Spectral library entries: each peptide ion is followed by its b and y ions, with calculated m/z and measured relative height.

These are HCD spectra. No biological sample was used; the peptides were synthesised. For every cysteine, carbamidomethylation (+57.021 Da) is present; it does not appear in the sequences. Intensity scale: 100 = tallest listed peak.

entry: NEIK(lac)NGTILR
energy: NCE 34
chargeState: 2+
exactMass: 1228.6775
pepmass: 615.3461
mz: [175.119, 244.093, 288.203, 357.177, 401.287, 437.261, 493.803, 502.335, 557.293, 559.356, 673.399, 873.515, 986.599, 1115.642]
RelativeIntensity: [26, 64, 9, 19, 5, 5, 4, 5, 2, 27, 77, 100, 51, 2]
ion: ["y1", "b2", "y2", "b3", "y3", "y7 2+", "y8 2+", "y4", "b4", "y5", "y6", "y7", "y8", "y9"]

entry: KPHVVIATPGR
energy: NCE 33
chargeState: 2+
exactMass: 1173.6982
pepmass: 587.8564
mz: [175.119, 226.155, 329.193, 363.214, 430.241, 462.282, 475.283, 501.278, 523.809, 561.351, 614.362, 674.435, 713.430, 812.499, 949.558, 1046.611]
RelativeIntensity: [7, 22, 8, 8, 7, 7, 53, 22, 22, 4, 38, 4, 100, 63, 40, 11]
ion: ["y1", "b2", "y3", "b3", "y4", "b4", "y9 2+", "y5", "y10 2+", "b5", "y6", "b6", "y7", "y8", "y9", "y10"]

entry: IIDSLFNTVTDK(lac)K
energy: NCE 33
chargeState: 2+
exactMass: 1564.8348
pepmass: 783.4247
mz: [147.113, 227.175, 342.202, 347.229, 429.234, 462.256, 542.318, 563.304, 662.372, 763.420, 877.463, 1024.531, 1137.615, 1224.647, 1339.674, 1452.758]
RelativeIntensity: [20, 58, 39, 100, 39, 35, 5, 81, 32, 32, 68, 97, 26, 31, 95, 9]
ion: ["y1", "b2", "b3", "y2", "b4", "y3", "b5", "y4", "y5", "y6", "y7", "y8", "y9", "y10", "y11", "y12"]